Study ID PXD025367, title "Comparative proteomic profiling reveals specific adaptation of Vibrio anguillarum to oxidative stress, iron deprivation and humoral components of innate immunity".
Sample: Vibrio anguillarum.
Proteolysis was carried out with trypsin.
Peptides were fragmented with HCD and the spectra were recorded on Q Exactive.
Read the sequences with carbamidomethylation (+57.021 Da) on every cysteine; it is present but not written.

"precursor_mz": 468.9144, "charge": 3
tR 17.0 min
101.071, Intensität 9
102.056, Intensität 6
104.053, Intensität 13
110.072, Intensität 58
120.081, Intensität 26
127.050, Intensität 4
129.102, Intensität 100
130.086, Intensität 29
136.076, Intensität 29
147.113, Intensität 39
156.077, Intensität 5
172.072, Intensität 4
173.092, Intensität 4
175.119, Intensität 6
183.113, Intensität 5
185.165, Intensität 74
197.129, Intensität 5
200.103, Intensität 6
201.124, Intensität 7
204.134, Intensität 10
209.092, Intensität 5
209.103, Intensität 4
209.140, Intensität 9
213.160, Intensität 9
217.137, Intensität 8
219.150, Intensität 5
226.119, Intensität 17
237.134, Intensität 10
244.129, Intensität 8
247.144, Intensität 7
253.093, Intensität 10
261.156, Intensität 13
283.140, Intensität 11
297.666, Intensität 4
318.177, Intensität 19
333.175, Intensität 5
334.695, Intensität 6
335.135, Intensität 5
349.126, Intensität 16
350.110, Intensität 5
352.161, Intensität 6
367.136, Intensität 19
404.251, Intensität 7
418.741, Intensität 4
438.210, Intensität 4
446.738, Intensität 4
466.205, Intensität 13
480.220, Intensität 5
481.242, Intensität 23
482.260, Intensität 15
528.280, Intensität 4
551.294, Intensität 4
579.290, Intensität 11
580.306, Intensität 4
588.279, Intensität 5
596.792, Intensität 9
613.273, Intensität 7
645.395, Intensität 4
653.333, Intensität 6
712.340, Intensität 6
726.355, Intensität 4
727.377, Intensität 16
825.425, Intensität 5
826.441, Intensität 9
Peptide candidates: {"VINDHVFVYGNK": "99%"}
Modified residues: none
Formula: C65H97N17O18
Calculated monoisotopic mass: 1403.7197 Da
Matched intensity: 75%
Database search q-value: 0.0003
Organism: Vibrio anguillarum
Neutral mass: 1403.721 Da
Annotation: y1 = 147.113; y2 = 261.156; y3 = 318.177; y4 = 481.242; y5 = 580.306; y6 = 727.377; y7 = 826.441; y8 2+ = 482.260; y10 2+ = 596.792; y11 2+ = 653.333; b2 = 213.160; b5 = 579.290; b7 = 825.425; y1-H2O = 129.102; y1-NH3 = 130.086; y2-NH3 = 244.129; y10-NH3 2+ = 588.279; a2 = 185.165; a5 = 551.294; int(GN) = 172.072; int(HV-CO) = 209.140; int(VF-CO) = 219.150; int(HV) = 237.134; int(VF) = 247.144; int(DH) = 253.093; int(YGN) = 335.135; int(DHV) = 352.161; int(NDH) = 367.136; int(NDHV) = 466.205; int(INDH) = 480.220; immonium H = 110.072; immonium F = 120.081; immonium Y = 136.076